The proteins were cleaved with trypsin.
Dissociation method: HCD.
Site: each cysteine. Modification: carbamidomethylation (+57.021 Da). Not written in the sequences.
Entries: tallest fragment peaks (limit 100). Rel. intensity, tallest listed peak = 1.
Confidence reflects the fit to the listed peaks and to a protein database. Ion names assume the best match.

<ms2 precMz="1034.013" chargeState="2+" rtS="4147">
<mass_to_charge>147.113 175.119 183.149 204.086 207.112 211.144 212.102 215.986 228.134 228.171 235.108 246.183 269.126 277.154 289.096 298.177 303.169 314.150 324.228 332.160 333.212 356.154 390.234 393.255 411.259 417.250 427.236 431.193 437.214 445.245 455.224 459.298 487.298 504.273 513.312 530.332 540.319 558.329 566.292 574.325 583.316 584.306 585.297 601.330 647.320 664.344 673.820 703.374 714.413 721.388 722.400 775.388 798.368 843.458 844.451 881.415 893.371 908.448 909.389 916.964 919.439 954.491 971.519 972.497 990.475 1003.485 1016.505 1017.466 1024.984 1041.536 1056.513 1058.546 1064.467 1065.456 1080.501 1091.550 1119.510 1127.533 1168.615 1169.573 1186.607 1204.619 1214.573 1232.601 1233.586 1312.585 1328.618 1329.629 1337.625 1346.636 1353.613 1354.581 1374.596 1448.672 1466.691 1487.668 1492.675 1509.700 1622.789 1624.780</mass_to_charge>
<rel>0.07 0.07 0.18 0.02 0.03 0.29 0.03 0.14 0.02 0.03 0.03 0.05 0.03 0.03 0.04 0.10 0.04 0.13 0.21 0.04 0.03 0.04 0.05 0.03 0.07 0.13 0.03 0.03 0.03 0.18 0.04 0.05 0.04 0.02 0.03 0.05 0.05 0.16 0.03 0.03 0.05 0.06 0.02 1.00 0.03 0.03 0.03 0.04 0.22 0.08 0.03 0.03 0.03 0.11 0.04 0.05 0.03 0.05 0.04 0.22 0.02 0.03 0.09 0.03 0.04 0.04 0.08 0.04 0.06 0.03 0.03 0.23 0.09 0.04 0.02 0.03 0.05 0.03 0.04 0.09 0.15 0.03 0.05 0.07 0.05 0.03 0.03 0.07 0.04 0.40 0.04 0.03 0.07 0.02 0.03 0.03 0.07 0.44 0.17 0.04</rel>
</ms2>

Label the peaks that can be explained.
m/z 147.113: y1 +K
m/z 246.183: y2 +V
m/z 333.212: y3 +S
m/z 390.234: y4 +G
m/z 504.273: y5 +N
m/z 601.330: y6 +P
m/z 714.413: y7 +L
m/z 843.458: y8 +E
m/z 971.519: y9 +Q
m/z 1058.546: y10 +S
m/z 1186.607: y11 +Q
m/z 1346.636: y12 +C
m/z 673.820: y12++
m/z 1509.700: y13 +Y
m/z 1622.789: y14 +L
m/z 916.964: y16++ +PL
m/z 235.108: b2 +FS
m/z 332.160: b3 +P
m/z 445.245: b4 +L
m/z 558.329: b5 +L
m/z 721.388: b6 +Y
m/z 881.415: b7 +C
m/z 1353.613: b11
m/z 1466.691: b12 +L
m/z 228.171: y2-H2O
m/z 583.316: y6-H2O
m/z 584.306: y6-NH3
m/z 954.491: y9-NH3
m/z 1169.573: y11-NH3
m/z 585.297: y11-NH3++
m/z 1328.618: y12-H2O
m/z 1492.675: y13-NH3
m/z 908.448: y16-NH3++
m/z 314.150: b3-H2O
m/z 427.236: b4-H2O
m/z 540.319: b5-H2O
m/z 207.112: a2
m/z 417.250: a4
m/z 530.332: a5
m/z 183.149: int(PL-CO)
m/z 211.144: int(PL)
m/z 212.102: int(PN)
m/z 269.126: int(PNG)
m/z 277.154: int(LY)
m/z 289.096: int(CQ)
m/z 298.177: int(SPL)
m/z 324.228: int(PLL)
m/z 356.154: int(PNGS)
m/z 411.259: int(SPLL)
m/z 455.224: int(PNGSV)
m/z 647.320: int(PLLYC)

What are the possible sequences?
{"FSPLLYCQSQELPNGSVK": "99%"}